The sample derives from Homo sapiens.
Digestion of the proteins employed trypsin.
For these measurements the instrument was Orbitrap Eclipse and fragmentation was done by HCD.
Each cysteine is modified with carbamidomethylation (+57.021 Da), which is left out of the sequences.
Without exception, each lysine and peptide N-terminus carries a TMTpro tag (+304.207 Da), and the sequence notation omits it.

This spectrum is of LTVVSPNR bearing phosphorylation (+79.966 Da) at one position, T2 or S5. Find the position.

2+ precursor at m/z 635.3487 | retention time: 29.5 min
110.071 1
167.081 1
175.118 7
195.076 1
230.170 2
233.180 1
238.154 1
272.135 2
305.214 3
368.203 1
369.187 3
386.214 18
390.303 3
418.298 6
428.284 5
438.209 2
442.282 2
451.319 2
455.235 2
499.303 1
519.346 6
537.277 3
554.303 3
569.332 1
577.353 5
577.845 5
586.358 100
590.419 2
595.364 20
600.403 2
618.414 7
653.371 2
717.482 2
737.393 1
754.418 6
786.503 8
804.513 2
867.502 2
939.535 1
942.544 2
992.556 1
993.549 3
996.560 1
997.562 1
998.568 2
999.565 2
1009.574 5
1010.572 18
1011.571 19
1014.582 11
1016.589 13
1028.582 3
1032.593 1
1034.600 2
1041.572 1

Modified at S5: LTVVS(ph)PNR. The ion evidence from b2 at 519.346, b3 at 618.414 and b4 at 717.482 matches a modified S5 and not a modification on T2.

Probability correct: 0.99
Fragment annotation: 175.12 is y1, 272.14 is y2-NH3, 305.21 is cleaved tag, 368.20 is y3-H2O, 369.19 is y3-NH3, 386.21 is y3, 390.30 is a1, 418.30 is b1, 455.24 is y4-H3PO4, 519.35 is b2, 554.30 is y5-H3PO4, 586.36 is precursor-H3PO4++, 590.42 is a3, 600.40 is b3-H2O, 618.41 is b3, 653.37 is y6-H3PO4, 717.48 is b4, 754.42 is y7-H3PO4, 786.50 is b5-H3PO4